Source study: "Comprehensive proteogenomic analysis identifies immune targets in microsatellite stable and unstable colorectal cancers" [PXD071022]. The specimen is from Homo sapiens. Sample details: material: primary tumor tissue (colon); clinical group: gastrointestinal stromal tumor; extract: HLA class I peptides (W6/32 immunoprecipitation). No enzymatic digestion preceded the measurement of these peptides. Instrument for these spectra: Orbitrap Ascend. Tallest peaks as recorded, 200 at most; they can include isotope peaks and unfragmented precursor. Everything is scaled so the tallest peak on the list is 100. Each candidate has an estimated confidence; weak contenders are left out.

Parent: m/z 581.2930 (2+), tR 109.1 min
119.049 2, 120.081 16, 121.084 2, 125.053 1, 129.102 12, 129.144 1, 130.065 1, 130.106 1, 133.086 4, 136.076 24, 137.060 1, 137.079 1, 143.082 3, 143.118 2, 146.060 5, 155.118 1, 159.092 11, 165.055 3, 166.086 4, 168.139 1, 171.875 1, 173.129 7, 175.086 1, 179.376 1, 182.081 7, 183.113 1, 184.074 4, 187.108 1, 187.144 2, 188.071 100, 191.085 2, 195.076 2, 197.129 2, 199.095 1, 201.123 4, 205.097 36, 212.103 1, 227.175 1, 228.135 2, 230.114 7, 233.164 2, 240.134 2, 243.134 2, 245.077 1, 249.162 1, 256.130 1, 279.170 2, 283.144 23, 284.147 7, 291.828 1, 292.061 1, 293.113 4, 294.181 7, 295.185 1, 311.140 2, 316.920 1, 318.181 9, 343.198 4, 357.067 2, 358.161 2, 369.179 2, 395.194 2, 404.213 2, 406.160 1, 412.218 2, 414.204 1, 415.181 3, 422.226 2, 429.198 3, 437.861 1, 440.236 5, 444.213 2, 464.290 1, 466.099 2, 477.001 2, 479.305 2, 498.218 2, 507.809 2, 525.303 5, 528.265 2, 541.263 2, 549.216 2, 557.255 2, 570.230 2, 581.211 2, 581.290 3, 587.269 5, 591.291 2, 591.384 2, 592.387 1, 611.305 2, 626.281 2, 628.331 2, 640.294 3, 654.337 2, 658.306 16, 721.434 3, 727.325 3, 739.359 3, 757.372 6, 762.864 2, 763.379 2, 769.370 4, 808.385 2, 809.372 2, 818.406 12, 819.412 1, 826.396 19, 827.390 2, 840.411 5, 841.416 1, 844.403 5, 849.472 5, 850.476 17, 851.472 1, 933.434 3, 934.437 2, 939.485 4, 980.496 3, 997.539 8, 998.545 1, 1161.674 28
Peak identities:
| m/z | ion |
|---|---|
| 205.097 | y1 +W |
| 318.181 | y2 +L |
| 230.114 | b2 +TQ |
| 343.198 | b3 +I |
| 587.269 | b5 +ED |
| 658.306 | b6 +A |
| 757.372 | b7 +V |
| 844.403 | b8 +S |
| 212.103 | b2-H2O |
| 640.294 | b6-H2O |
| 739.359 | b7-H2O |
| 826.396 | b8-H2O |
| 939.485 | b9-H2O |
| 581.290 | parent^2+ |
| 358.161 | int IED |
| 415.181 | int EDAV |
| 429.198 | int IEDA |
| 159.092 | W immonium |
Rank 1: TQIEDAVSLW
Confidence: 99%
Not ruled out: none
Modified residues: none | Elemental formula: C52H80N12O18 | Theoretical neutral mass: 1160.5714 Da | Bonds covered: 7 of 9 | Species: Homo sapiens | Observed mass: 1160.571 Da